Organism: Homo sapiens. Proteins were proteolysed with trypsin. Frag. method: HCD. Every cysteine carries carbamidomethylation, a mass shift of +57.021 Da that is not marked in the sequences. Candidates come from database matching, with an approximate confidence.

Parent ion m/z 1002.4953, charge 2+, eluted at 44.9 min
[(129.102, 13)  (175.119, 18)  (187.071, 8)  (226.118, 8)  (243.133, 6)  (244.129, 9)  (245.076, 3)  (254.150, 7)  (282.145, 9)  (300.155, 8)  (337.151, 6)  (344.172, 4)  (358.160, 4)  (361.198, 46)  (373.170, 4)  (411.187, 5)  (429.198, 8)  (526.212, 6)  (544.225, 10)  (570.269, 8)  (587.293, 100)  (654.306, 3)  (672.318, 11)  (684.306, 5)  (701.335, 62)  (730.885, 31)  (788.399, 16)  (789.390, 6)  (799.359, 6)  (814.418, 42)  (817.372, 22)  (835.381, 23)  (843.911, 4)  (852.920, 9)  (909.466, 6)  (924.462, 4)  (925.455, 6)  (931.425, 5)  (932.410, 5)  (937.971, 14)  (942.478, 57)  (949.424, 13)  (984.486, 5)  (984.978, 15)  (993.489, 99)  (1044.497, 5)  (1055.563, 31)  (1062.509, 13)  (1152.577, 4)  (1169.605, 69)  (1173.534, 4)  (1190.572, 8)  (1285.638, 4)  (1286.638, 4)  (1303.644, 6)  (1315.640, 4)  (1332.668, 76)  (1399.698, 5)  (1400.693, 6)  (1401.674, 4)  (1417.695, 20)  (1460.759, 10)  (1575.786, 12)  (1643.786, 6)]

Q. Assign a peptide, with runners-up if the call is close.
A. EGLEDKYNLQLNPEWR (99%)

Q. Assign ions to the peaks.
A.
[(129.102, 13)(unknown)  (175.119, 18)(y1)  (187.071, 8)(b2)  (226.118, 8)(unknown)  (243.133, 6)(int. LE)  (244.129, 9)(int. DK)  (245.076, 3)(int. ED)  (254.150, 7)(unknown)  (282.145, 9)(b3-H2O)  (300.155, 8)(b3)  (337.151, 6)(unknown)  (344.172, 4)(y2-NH3)  (358.160, 4)(int. LED)  (361.198, 46)(y2)  (373.170, 4)(int. EDK)  (411.187, 5)(b4-H2O)  (429.198, 8)(b4)  (526.212, 6)(b5-H2O)  (544.225, 10)(b5)  (570.269, 8)(y4-NH3)  (587.293, 100)(y4)  (654.306, 3)(b6-H2O)  (672.318, 11)(b6)  (684.306, 5)(y5-NH3)  (701.335, 62)(y5)  (730.885, 31)(y11^2)  (788.399, 16)(y12^2)  (789.390, 6)(unknown)  (799.359, 6)(unknown)  (814.418, 42)(y6)  (817.372, 22)(b7-H2O)  (835.381, 23)(b7)  (843.911, 4)(y13-H2O^2)  (852.920, 9)(y13^2)  (909.466, 6)(y14^2)  (924.462, 4)(y7-H2O)  (925.455, 6)(y7-NH3)  (931.425, 5)(unknown)  (932.410, 5)(unknown)  (937.971, 14)(y15^2)  (942.478, 57)(y7)  (949.424, 13)(b8)  (984.486, 5)(unknown)  (984.978, 15)(unknown)  (993.489, 99)(prec-H2O^2)  (1044.497, 5)(b9-H2O)  (1055.563, 31)(y8)  (1062.509, 13)(b9)  (1152.577, 4)(y9-NH3)  (1169.605, 69)(y9)  (1173.534, 4)(b10-NH3)  (1190.572, 8)(b10)  (1285.638, 4)(b11-H2O)  (1286.638, 4)(b11-H2O isotope)  (1303.644, 6)(b11)  (1315.640, 4)(y10-NH3)  (1332.668, 76)(y10)  (1399.698, 5)(unknown)  (1400.693, 6)(unknown)  (1401.674, 4)(unknown)  (1417.695, 20)(b12)  (1460.759, 10)(y11)  (1575.786, 12)(y12)  (1643.786, 6)(b14)]

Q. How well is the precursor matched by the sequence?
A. The theoretical value, m/z 1002.4947, yields a relative error of +0.6 ppm.

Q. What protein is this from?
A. PIH1 domain-containing protein 1 (PIH1D1, Q9NWS0), residues 148 to 163.

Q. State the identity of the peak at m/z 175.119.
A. The identity of the m/z 175.119 peak is y1: the last residue (R), charge 1+.